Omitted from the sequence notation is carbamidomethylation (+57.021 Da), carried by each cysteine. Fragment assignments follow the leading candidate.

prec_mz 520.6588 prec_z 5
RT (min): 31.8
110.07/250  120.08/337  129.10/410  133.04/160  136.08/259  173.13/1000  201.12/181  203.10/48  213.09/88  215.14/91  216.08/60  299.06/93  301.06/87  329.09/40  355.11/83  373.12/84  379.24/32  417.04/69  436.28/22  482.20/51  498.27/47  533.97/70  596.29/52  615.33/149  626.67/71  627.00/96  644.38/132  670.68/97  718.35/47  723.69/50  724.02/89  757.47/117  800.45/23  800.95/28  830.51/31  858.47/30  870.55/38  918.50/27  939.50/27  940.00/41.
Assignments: 110.07: immonium H, 120.08: immonium F, 129.10: y1-H2O, 133.04: immonium C(cam), 136.08: immonium Y, 173.13: a2, 201.12: b2, 379.24: y6²⁺, 533.97: y13³⁺, 626.67: y15³⁺, 627.00: y15³⁺+i, 644.38: y5, 723.69: y17³⁺, 724.02: y17³⁺+i, 757.47: y6, 800.45: y13²⁺, 800.95: y13²⁺+i, 870.55: y7, 939.50: y15²⁺, 940.00: y15²⁺+i
Best candidate: SLETCMYDHKTFSEILNRVQK, probability 0.90
Theoretical neutral mass: 2598.2570 Da | Precursor mass error: +0.2 ppm | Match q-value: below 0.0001 | Source protein: Cytoplasmic dynein 1 heavy chain 1 (DYNC1H1, Q14204) | Position in protein: 863-883 | Neutral mass: 2598.258 Da | Stretches of unproven order: S1-L2, E3-T4, C5-M6, Y7-D8, H9-E14, N17-K21

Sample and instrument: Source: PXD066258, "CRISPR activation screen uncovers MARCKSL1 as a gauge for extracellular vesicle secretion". Organism(s): Homo sapiens. The protease used was trypsin. The fragmentation method was HCD.